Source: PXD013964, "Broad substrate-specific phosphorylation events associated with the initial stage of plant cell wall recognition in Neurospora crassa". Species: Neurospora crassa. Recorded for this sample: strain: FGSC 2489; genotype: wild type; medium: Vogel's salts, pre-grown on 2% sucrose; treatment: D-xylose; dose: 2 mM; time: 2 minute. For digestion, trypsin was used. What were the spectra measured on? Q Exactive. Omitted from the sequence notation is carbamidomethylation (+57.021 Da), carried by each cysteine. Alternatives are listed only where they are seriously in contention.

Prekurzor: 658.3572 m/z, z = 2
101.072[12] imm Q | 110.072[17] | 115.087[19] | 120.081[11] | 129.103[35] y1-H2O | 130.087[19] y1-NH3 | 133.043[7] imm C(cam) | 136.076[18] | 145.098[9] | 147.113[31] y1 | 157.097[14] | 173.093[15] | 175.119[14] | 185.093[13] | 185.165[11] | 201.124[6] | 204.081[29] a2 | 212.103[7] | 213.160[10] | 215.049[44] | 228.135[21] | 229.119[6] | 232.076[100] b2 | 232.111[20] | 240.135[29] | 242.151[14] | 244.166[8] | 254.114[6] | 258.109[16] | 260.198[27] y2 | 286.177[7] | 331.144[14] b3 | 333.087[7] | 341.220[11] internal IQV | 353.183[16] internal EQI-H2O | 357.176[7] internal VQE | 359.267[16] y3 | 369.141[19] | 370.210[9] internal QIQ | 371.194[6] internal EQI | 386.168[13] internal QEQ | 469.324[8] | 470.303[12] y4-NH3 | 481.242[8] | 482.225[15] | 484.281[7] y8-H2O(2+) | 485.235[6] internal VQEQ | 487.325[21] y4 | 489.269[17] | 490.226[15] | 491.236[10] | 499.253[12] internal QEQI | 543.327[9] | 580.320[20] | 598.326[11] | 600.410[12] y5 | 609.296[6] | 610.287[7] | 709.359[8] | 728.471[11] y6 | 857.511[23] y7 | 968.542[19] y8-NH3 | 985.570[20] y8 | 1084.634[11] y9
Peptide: ACVQEQIQVLK (99%)
Mods: only the fixed ones | Mass error: +2.5 ppm | Intensity explained: 51% | Backbone bonds with an ion: 9 of 10 | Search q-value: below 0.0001 | Source protein: argininosuccinate lyase (arg-10, Q7S4I8) | Residues: 452-462 | Precursor neutral mass: 1314.700 Da